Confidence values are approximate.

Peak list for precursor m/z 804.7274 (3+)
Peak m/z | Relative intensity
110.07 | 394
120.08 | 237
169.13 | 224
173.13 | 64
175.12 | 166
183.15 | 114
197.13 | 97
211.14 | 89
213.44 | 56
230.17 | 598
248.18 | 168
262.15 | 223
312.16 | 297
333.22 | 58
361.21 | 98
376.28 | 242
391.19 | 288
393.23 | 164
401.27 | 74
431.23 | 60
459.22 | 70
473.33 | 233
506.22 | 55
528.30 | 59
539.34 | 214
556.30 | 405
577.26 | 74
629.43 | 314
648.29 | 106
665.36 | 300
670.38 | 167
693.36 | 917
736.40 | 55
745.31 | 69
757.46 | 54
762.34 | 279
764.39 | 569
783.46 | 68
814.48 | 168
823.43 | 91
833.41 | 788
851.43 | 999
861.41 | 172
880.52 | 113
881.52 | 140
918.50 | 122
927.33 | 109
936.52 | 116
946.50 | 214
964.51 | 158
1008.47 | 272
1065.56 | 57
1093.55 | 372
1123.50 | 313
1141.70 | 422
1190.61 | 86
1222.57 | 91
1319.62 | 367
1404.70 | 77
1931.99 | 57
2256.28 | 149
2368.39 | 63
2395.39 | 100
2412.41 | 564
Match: [TMT6plex]-YYHASLEPVDFVNAADESR (confident, 99%)
Molecular formula: C105[13C]4H159N26[15N]O35 | From protein: Serpin B13 (SERPINB13, Q9UIV8) | Protein positions: 127-145 | Order taken from the database: none
Labelled peaks:
y1 +R: 175.12
y2 +S: 262.15
y3 +E: 391.19
y4 +D: 506.22
y5 +A: 577.26
y6 +A: 648.29
y7 +N: 762.34
y8 +V: 861.41
y9 +F: 1008.47
y10 +D: 1123.50
y11 +V: 1222.57
y12 +P: 1319.62
b1 +[TMT6plex]-Y: 393.23
b2 +Y: 556.30
b3 +H: 693.36
b4 +A: 764.39
b5 +S: 851.43
b6 +L: 964.51
b7 +E: 1093.55
b8 +P: 1190.61
b10 +VD: 1404.70
y7-NH3: 745.31
b5-H2O: 833.41
b6-H2O: 946.50
a2: 528.30
a3: 665.36
a4: 736.40
a5: 823.43
a6: 936.52
a7: 1065.56
int PV-CO: 169.13
int PV: 197.13
int PVD: 312.16
int PVDF: 459.22
imm. H: 110.07
imm. F: 120.08
intact tag: 230.17

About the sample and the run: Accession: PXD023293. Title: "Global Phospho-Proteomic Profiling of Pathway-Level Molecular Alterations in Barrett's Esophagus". In terms of species, the sample is from Homo sapiens. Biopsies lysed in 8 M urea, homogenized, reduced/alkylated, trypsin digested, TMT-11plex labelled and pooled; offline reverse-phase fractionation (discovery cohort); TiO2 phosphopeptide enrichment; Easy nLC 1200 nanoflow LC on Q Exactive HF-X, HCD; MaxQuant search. Proteins were proteolysed with trypsin. Which instrument? Q Exactive HF-X. Where isotope peaks gave a fragment's charge, it was converted to its singly charged m/z.